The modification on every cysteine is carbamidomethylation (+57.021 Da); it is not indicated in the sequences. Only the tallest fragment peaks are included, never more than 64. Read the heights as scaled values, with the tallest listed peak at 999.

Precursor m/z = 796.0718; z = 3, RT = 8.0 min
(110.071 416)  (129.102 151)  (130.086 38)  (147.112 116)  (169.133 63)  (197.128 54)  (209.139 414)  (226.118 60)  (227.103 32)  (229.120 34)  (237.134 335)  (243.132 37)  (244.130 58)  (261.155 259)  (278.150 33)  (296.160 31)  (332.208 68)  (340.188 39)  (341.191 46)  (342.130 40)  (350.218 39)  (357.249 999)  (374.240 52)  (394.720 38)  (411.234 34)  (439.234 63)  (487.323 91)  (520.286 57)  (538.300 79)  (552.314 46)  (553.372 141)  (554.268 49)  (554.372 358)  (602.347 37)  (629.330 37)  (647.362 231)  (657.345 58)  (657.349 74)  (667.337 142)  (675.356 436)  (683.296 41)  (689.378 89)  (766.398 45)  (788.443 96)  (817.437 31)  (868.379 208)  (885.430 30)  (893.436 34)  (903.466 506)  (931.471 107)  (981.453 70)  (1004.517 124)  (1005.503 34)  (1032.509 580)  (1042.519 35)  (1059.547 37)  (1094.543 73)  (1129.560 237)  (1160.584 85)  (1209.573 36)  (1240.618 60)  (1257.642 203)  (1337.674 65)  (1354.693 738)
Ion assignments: 147.112 = y1, 261.155 = y2, 374.240 = y3, 487.323 = y4, 602.347 = y5, 689.378 = y6, 817.437 = y7, 931.471 = y8, 1059.547 = y9, 1160.584 = y10, 1257.642 = y11, 629.330 = y11(2+), 1354.693 = y12, 237.134 = b2, 350.218 = b3, 538.300 = b5, 675.356 = b6, 788.443 = b7, 394.720 = b7(2+), 903.466 = b8, 1032.509 = b9, 1129.560 = b10, 129.102 = y1-H2O, 130.086 = y1-NH3, 244.130 = y2-NH3, 1042.519 = y9-NH3, 1240.618 = y11-NH3, 1337.674 = y12-NH3, 332.208 = b3-H2O, 520.286 = b5-H2O, 657.345 = b6-H2O, 209.139 = a2, 647.362 = a6, 1004.517 = a9, 227.103 = internal EP, 229.120 = internal ID, 278.150 = internal PPT-H2O, 296.160 = internal PPT, 342.130 = internal DEP, 110.071 = imm H
Top hit: HVLTSHIDEPPTQNQSDLLNK (99%)
Mods: none
Explained intensity: 69%
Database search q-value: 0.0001
Order taken from the database: H1-V2, T4-S5

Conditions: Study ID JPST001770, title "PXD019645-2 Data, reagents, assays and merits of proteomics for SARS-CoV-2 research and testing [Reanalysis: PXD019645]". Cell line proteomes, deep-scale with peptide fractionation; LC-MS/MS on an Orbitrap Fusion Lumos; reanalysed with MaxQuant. Cleaved with trypsin. Source instrument: Orbitrap Fusion Lumos.